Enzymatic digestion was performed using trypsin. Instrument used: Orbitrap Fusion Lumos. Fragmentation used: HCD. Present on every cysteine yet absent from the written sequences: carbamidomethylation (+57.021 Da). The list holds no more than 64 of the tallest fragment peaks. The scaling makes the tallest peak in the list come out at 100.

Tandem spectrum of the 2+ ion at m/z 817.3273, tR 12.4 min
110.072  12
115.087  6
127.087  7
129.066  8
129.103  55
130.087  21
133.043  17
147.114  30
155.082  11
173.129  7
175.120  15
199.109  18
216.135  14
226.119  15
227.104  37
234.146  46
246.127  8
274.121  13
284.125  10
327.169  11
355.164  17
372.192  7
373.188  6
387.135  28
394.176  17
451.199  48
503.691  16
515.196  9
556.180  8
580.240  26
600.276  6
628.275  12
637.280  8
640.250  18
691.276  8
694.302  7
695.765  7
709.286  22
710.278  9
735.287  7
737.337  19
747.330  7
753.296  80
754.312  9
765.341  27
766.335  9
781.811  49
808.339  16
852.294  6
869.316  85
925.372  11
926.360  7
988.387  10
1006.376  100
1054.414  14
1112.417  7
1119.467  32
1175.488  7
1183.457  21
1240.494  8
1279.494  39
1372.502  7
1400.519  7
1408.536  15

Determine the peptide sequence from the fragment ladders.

The precursor at m/z 817.3273 with charge 2+ has a neutral mass of 1632.640 Da.

The y series goes from the C-terminus, and its starting value is water plus a proton (19.018):
y1 147.114: +128.096 = K
y2 234.146: +87.032 = S
y3 394.176: +160.030 = C(+57.02)
y4 451.199: +57.023 = G
y5 580.240: +129.041 = E
y6 709.286: +129.046 = E
y7 869.316: +160.030 = C(+57.02)
y8 1006.376: +137.060 = H
y9 1119.467: +113.091 = L/I
y10 1279.494: +160.027 = C(+57.02)
y11 1408.536: +129.042 = E
Taking the last y ion from MH+ leaves 225.11 = perhaps P + Q (order unknown)

b ions in order from the N-terminus, measured from a proton (1.007):
b 129.066: +128.059 = perhaps Q, or A + G (order unknown)
b 226.119: +97.053 = P
b 355.164: +129.045 = E
b 515.196: +160.032 = C(+57.02)
b 628.275: +113.079 = L/I
b 765.341: +137.066 = H
b 925.372: +160.031 = C(+57.02)
b 1054.414: +129.042 = E
b 1183.457: +129.043 = E
b 1240.494: +57.037 = G
b 1400.519: +160.025 = C(+57.02)
From the final b ion to the whole peptide (MH+ minus water): 215.12 = perhaps K + S (order unknown)

The steps fix [128.059]PECLHCEEGCSK, where a mass stands for residues that they leave open. Each L may be isoleucine.

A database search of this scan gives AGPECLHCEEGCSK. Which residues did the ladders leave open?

Gap 128.059 -> AG (128.059)
Whole peptide: calculated 1632.633 Da, measured 1632.640.

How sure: 99%
Interpreted peaks: Imm-H at 110.072 | internal-GP-28 at 127.087 | b2 at 129.066 | y1-18 at 129.103 | y1-17 at 130.087 | Imm-C(cam) at 133.043 | y1 at 147.114 | internal-GP at 155.082 | internal-PE-28 at 199.109 | y2-18 at 216.135 | b3 at 226.119 | internal-PE at 227.104 | y2 at 234.146 | internal-GPE at 284.125 | a4 at 327.169 | b4 at 355.164 | internal-PEC at 387.135 | y3 at 394.176 | y4 at 451.199 | y8^2 at 503.691 | b5 at 515.196 | y5 at 580.240 | b6 at 628.275 | internal-PECLH at 637.280 | y10^2 at 640.250 | y6-18 at 691.276 | y11-18^2 at 695.765 | y6 at 709.286 | b7-18 at 747.330 | y12^2 at 753.296 | b7 at 765.341 | y13^2 at 781.811 | y7-17 at 852.294 | y7 at 869.316 | b8 at 925.372 | y8 at 1006.376 | b9 at 1054.414 | y9 at 1119.467 | b10 at 1183.457 | b11 at 1240.494 | y10 at 1279.494 | b12 at 1400.519 | y11 at 1408.536